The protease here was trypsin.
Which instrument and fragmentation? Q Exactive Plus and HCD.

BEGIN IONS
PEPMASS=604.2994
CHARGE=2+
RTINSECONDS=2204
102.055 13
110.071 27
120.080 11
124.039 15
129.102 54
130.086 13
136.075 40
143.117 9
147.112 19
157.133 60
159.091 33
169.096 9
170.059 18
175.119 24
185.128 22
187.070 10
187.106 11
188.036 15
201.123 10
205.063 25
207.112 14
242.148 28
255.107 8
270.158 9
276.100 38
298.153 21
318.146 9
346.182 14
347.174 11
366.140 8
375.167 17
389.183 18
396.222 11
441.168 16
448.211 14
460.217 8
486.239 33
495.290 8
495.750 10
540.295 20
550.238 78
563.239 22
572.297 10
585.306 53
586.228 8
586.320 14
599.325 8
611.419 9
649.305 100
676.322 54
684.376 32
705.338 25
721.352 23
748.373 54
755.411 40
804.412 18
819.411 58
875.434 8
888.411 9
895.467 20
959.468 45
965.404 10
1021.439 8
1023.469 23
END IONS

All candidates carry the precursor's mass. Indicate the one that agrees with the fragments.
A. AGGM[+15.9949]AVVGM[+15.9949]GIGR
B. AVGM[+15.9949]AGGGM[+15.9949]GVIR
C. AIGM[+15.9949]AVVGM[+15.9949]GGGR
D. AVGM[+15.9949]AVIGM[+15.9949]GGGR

C fits best.

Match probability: 99%
Assignments: 157.133 = a2+ | 175.119 = y1+ | 185.128 = b2+ | 242.148 = b3+ | 276.100 = int GM[+15.9949]A | 318.146 = int IGM[+15.9949] | 346.182 = y4+ | 375.167 = int GM[+15.9949]AV | 389.183 = b4+ | 396.222 = b5-CH4SO+ | 460.217 = b5+ | 486.239 = y6-CH4SO+ | 495.290 = b6-CH4SO+ | 550.238 = y6+ | 572.297 = p-CH4SO++ | 585.306 = y7-CH4SO+ | 649.305 = y7+ | 684.376 = y8-CH4SO+ | 748.373 = y8+ | 755.411 = y9-CH4SO+ | 819.411 = y9+ | 959.468 = y11-CH4SO+ | 1023.469 = y11+